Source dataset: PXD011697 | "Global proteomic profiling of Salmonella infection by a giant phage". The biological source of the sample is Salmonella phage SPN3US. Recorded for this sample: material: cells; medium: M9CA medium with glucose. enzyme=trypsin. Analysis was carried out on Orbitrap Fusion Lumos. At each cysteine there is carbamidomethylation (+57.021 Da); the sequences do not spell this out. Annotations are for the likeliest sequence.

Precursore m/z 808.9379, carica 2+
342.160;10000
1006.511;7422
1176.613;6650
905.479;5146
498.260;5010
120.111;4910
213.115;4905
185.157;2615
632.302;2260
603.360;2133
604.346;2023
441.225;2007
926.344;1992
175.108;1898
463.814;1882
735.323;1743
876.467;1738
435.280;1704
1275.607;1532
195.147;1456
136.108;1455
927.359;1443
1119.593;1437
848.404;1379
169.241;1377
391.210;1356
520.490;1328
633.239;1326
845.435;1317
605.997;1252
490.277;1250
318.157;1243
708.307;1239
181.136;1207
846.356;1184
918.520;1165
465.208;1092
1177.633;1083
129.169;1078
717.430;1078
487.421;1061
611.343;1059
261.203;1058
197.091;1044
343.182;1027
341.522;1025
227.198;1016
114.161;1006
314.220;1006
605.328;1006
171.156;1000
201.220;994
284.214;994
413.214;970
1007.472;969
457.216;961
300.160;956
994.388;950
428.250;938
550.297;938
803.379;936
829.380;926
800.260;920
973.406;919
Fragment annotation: b2 213.115, b3 342.160, y3 435.280, b4 441.225, b5 498.260, y4 550.297, b6 611.343, y8 905.479, y9 1006.511, y10 1119.593, y11 1176.613, y11 iso1 1177.633
Hits:
1) [+42.0106]-VAEVGITGLNADFLR: probable, 90%
Formula: C72H117N19O23 | Bond coverage: 8 of 14 | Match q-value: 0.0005